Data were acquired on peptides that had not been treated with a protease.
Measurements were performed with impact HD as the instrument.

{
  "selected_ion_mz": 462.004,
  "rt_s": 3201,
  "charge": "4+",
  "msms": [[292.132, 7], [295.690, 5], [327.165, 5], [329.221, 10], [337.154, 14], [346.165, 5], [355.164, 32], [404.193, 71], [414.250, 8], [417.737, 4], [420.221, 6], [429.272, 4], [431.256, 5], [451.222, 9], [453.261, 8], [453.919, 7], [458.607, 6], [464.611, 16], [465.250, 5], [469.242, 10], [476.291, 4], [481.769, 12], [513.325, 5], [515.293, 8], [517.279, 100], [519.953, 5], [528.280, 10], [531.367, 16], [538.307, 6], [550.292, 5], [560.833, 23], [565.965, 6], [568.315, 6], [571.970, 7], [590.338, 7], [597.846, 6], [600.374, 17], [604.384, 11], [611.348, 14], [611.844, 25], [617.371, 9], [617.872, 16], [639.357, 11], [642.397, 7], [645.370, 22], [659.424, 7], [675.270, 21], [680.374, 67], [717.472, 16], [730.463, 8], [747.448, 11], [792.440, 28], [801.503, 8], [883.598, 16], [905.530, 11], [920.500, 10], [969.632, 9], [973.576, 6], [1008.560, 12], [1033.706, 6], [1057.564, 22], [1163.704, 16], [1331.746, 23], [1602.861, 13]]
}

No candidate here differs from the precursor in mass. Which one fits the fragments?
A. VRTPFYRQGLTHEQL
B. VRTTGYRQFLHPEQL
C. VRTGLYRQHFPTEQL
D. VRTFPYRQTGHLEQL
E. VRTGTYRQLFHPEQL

Candidate E: VRTGTYRQLFHPEQL. Ion matches (b and y): 2 for A, 7 for B, 2 for C, 3 for D and 9 for E.

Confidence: firm, 99%
Fragment assignments:
ion	m/z
b4	414.25
b7(2+)	417.74
b11(3+)	453.92
b8(2+)	481.77
b5	515.29
b9(2+)	538.31
b14(3+)	571.97
b10(2+)	611.84
b11(2+)	680.37